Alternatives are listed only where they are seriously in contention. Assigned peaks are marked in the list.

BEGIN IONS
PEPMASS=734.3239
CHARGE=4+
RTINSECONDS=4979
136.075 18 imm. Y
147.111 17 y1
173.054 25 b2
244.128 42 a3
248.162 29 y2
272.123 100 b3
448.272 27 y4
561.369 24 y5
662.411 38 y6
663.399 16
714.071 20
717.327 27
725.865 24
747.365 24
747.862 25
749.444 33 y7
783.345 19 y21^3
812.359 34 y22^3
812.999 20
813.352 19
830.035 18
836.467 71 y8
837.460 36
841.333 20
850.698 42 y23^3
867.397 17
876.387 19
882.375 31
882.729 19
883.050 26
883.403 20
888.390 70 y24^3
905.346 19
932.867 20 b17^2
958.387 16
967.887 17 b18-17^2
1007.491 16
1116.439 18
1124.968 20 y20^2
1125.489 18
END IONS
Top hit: DGVLDSVTDQDSKDSTYSM[+15.9949]SSTLSLTK, carrying a calcium ion in place of two protons (+37.947 Da) at an undetermined site
Confidence in the match: high

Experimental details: Sample details: organism: Saccharomyces cerevisiae. Proteins were proteolysed with trypsin. For these spectra the fragmentation method was HCD.